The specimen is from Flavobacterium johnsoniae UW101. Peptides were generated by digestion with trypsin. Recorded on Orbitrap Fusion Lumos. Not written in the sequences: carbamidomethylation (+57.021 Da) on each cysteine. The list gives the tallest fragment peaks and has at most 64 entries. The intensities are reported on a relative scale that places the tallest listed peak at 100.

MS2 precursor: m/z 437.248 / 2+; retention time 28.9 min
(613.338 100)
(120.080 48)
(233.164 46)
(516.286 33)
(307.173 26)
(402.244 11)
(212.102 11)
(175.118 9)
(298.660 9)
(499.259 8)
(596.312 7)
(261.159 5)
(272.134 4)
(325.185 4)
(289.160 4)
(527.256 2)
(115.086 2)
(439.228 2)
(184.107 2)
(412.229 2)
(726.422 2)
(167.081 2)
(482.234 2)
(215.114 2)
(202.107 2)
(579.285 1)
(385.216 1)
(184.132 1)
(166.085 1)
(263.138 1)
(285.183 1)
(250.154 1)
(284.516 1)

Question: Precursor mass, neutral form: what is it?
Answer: Subtract 1.00728 from the m/z and multiply the result by 2: 872.481 Da.

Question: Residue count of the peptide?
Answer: The peptide is 7 residues long.

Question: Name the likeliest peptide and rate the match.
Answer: FLPNLNR
Confidence: confident, 99%

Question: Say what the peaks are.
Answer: 120.08 immonium F; 175.12 y1+; 184.11 internal PN-CO; 212.10 internal PN; 233.16 a2+; 261.16 b2+; 272.13 y2-NH3+; 289.16 y2+; 298.66 y5-NH3++; 307.17 y5++; 325.19 internal LPN; 385.22 y3-NH3+; 402.24 y3+; 439.23 internal PNLN; 499.26 y4-NH3+; 516.29 y4+; 596.31 y5-NH3+; 613.34 y5+; 726.42 y6+

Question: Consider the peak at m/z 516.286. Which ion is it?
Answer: m/z 516.286: y4+, the last 4 residues (NLNR), charge 1+.

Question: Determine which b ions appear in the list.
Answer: b2.

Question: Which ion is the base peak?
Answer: The peak at m/z 613.338 is y5+: the last 5 residues (PNLNR), charge 1+.